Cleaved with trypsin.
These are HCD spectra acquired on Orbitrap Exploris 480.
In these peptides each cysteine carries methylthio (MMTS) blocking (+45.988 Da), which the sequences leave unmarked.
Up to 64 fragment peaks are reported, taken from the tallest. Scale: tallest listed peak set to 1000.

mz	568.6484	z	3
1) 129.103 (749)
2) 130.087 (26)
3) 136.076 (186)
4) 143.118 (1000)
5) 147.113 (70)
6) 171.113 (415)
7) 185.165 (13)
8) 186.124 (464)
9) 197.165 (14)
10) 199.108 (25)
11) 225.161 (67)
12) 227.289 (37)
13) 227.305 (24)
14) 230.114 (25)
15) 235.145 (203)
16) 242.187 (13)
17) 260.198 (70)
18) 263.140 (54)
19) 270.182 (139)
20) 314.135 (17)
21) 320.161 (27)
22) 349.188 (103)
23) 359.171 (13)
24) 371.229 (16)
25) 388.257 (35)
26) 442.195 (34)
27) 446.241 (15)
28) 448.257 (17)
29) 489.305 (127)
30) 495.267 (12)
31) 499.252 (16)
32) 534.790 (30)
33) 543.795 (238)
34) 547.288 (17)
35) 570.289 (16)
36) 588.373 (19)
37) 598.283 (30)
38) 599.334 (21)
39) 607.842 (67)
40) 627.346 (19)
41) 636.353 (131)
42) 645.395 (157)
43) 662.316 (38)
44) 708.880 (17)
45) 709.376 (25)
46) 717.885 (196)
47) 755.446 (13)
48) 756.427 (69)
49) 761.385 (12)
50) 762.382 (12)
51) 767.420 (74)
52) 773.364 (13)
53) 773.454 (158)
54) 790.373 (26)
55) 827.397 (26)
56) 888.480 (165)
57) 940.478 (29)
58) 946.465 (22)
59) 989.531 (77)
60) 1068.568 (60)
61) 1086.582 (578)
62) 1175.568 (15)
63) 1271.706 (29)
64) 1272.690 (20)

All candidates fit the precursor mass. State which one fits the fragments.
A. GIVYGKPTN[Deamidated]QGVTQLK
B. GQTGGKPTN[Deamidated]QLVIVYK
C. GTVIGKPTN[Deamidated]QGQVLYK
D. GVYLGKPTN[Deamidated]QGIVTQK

Option: A; peptide: GIVYGKPTN[Deamidated]QGVTQLK. Matched b and y ion counts: 19 for A, 1 for B, 2 for C and 13 for D.

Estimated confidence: 99%
Peak assignments: 147.113 = y1 | 260.198 = y2 | 388.257 = y3 | 489.305 = y4 | 588.373 = y5 | 645.395 = y6 | 773.454 = y7 | 888.480 = y8 | 989.531 = y9 | 495.267 = y9²⁺ | 1086.582 = y10 | 543.795 = y10²⁺ | 607.842 = y11²⁺ | 1271.706 = y12 | 636.353 = y12²⁺ | 717.885 = y13²⁺ | 767.420 = y14²⁺ | 171.113 = b2 | 270.182 = b3 | 129.103 = y1-H2O | 130.087 = y1-NH3 | 371.229 = y3-NH3 | 755.446 = y7-H2O | 756.427 = y7-NH3 | 1068.568 = y10-H2O | 534.790 = y10-H2O²⁺ | 599.334 = y11-NH3²⁺ | 627.346 = y12-H2O²⁺ | 708.880 = y13-H2O²⁺ | 709.376 = y13-NH3²⁺ | 143.118 = a2 | 242.187 = a3 | 186.124 = internal GK | 199.108 = internal PT | 230.114 = internal TQ | 235.145 = internal VY-CO | 263.140 = internal VY | 314.135 = internal PTN[Deamidated] | 320.161 = internal VYG | 349.188 = internal YGK | 442.195 = internal PTN[Deamidated]Q | 446.241 = internal YGKP | 448.257 = internal VYGK | 598.283 = internal PTN[Deamidated]QGV | 136.076 = imm(Y)